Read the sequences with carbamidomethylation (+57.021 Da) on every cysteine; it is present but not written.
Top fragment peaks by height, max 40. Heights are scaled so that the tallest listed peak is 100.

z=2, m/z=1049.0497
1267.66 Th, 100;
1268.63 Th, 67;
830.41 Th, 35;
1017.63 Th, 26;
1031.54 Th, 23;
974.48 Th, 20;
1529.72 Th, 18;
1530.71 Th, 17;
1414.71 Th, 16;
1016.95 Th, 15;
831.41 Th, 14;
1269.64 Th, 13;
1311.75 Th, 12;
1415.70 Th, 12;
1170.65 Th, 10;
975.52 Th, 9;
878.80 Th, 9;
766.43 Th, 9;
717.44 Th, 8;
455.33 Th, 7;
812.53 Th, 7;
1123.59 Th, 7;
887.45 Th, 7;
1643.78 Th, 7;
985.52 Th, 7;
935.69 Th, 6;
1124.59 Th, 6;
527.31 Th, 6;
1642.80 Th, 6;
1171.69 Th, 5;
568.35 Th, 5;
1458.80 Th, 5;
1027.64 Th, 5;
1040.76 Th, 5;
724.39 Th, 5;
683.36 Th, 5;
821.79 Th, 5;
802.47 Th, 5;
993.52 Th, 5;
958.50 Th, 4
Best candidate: LDLLLDM[Oxidation]PPVSYDVQLLH - 0.99
Modified residues: oxidation on M7 | Elemental formula: C96H153N21O29S | Calculated monoisotopic mass: 2096.0864 Da | Precursor error: -0.7 ppm | Bond coverage: 9 of 17 | Observed mass: 2096.085 Da | Residues whose order the peaks leave open: L1-L3, P9-V10, D13-H18
Assigned peaks: b4 455.33 | b5 568.35 | b6 683.36 | y6 724.39 | a7 802.47 | b7-H2O 812.53 | y14^2 821.79 | b7 830.41 | b7 isotope 831.41 | y15^2 878.80 | y7 887.45 | y8 974.48 | y8 isotope 975.52 | b10 1123.59 | b10 isotope 1124.59 | y10 1170.65 | y10 isotope 1171.69 | y11 1267.66 | y11 isotope 1268.63 | y12 1414.71 | y12 isotope 1415.70 | y13 1529.72 | y13 isotope 1530.71 | y14 1642.80 | y14 isotope 1643.78

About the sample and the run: Experimental condition: run type: standard; material: synthetic tryptic peptide pool. Measured on Orbitrap Fusion ETD (CID). MS2 resolution: low (0.5 m/z tolerance). Sample: chemically synthesised peptides.